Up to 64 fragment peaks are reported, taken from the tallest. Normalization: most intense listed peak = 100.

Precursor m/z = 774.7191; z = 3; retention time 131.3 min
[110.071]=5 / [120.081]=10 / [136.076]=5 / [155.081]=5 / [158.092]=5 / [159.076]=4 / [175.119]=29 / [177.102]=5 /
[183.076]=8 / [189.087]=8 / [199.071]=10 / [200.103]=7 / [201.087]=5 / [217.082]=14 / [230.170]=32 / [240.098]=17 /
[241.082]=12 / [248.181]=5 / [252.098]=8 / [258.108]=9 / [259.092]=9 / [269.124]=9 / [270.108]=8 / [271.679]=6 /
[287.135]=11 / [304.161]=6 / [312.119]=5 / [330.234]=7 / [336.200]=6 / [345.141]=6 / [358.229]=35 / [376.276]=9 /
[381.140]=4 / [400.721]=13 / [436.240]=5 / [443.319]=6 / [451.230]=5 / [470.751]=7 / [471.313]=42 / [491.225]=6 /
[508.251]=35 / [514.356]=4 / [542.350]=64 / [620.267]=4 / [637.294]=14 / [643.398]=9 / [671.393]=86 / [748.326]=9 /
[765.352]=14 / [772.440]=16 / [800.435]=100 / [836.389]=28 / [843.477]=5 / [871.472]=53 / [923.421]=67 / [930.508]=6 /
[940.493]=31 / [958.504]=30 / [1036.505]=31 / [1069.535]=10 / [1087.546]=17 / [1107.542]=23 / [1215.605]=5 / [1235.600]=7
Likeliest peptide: (tmt)-QLAEEASEQALSAQEGFER - high, 99%
PTMs: a TMT 6/10/11-plex tag on the N-terminus; Elemental formula: C95[13C]4H157N26[15N]O37; Precursor error: +0.7 ppm
Ions assigned: 120.081: Imm-F | 158.092: y1-NH3+ | 159.076: internal AS | 175.119: y1+ | 183.076: internal AE-H2O | 189.087: internal SE-CO | 199.071: internal SE-H2O | 200.103: internal QA | 201.087: internal AE | 217.082: internal SE | 230.170: tag ion | 240.098: internal EQ-H2O | 241.082: internal EE-H2O | 258.108: internal EQ | 259.092: internal EE | 287.135: y2-NH3+ | 304.161: y2+ | 330.234: a1+ | 345.141: internal SEQ | 358.229: b1+ | 443.319: a2+ | 451.230: y3+ | 471.313: b2+ | 491.225: y4-NH3+ | 508.251: y4+ | 514.356: a3+ | 542.350: b3+ | 620.267: y5-NH3+ | 637.294: y5+ | 643.398: a4+ | 671.393: b4+ | 748.326: y6-NH3+ | 765.352: y6+ | 772.440: a5+ | 800.435: b5+ | 836.389: y7+ | 843.477: a6+ | 871.472: b6+ | 923.421: y8+ | 930.508: a7+ | 940.493: b7-H2O+ | 958.504: b7+ | 1036.505: y9+ | 1069.535: b8-H2O+ | 1087.546: b8+ | 1107.542: y10+ | 1215.605: b9+ | 1235.600: y11+

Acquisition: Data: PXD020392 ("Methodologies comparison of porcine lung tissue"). The sample material stems from Sus scrofa domesticus. Peptides were generated by digestion with trypsin. The peptide ions were fragmented by HCD; the mass spectrometer was Orbitrap Fusion Lumos.